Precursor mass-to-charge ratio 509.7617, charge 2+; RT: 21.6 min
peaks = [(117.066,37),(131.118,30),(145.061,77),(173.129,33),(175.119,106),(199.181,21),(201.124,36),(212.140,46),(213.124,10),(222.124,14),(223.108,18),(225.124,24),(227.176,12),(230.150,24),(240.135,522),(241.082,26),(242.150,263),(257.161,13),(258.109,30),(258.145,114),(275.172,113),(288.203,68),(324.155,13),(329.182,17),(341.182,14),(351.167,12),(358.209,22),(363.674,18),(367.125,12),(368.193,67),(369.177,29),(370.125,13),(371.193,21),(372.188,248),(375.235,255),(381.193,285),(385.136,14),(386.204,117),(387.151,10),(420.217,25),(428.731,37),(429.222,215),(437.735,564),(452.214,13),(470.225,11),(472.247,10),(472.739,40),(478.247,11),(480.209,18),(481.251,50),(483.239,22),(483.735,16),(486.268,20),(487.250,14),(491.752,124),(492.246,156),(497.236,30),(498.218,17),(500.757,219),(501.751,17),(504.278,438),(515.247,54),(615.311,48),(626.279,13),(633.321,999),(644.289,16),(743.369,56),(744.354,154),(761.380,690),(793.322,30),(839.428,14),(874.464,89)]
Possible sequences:
1. GSLQEESLR [99%]
Calculated mass: 1017.5091 Da; Bond coverage: 8 of 8; Neutral mass: 1017.509 Da; Residues whose order the peaks leave open: none
Peak assignments: 175.119 -> y1 | 288.203 -> y2 | 375.235 -> y3 | 504.278 -> y4 | 633.321 -> y5 | 761.380 -> y6 | 381.193 -> y6^2 | 874.464 -> y7 | 437.735 -> y7^2 | 481.251 -> y8^2 | 145.061 -> b2 | 258.145 -> b3 | 386.204 -> b4 | 515.247 -> b5 | 644.289 -> b6 | 358.209 -> y3-NH3 | 486.268 -> y4-H2O | 487.250 -> y4-NH3 | 615.311 -> y5-H2O | 743.369 -> y6-H2O | 744.354 -> y6-NH3 | 372.188 -> y6-H2O^2 | 428.731 -> y7-H2O^2 | 429.222 -> y7-NH3^2 | 472.247 -> y8-H2O^2 | 472.739 -> y8-NH3^2 | 240.135 -> b3-H2O | 368.193 -> b4-H2O | 369.177 -> b4-NH3 | 497.236 -> b5-H2O | 498.218 -> b5-NH3 | 626.279 -> b6-H2O | 117.066 -> a2 | 230.150 -> a3 | 500.757 -> p-H2O^2 | 173.129 -> int. SL-CO | 201.124 -> int. SL | 242.150 -> int. LQ | 258.109 -> int. QE | 329.182 -> int. SLQ | 371.193 -> int. LQE | 387.151 -> int. QEE

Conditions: Conditions of this sample: run type: standard. For these spectra the fragmentation method was HCD. Sample: chemically synthesised peptides.